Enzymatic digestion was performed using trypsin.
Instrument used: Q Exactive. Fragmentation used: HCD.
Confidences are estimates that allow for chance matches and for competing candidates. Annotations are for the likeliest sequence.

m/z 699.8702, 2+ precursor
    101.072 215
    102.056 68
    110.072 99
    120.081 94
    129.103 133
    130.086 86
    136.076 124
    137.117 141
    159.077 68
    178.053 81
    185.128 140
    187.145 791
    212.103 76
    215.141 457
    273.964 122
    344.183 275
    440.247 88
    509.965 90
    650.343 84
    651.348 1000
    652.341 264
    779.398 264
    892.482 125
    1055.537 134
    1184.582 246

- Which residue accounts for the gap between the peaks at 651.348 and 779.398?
  A gap of 128.050 fits glutamine (Q), residue mass 128.059.

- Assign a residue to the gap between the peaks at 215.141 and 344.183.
  Delta = 129.042; match: glutamate (E) (residue mass 129.043).

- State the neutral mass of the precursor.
  1397.726 Da, where the mass equals 2 times (m/z − 1.00728).

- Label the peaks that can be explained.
    185.13 y1 +R(+10)
  440.25 y4 +PAS
  651.35 y6 +PN
  779.40 y7 +Q
  892.48 y8 +L
  1055.54 y9 +Y
  1184.58 y10 +E
  215.14 b2 +TI
  344.18 b3 +E
  187.15 a2
  159.08 int AS
  212.10 int PN
  101.07 imm(Q)
  102.06 imm(E)
  136.08 imm(Y)

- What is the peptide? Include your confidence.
  TIEYLQPNPASR(+10)
Chance of being right: 99%

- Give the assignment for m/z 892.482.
  m/z 892.482 is due to y8, that is, the last 8 residues (LQPNPASR), charge 1+.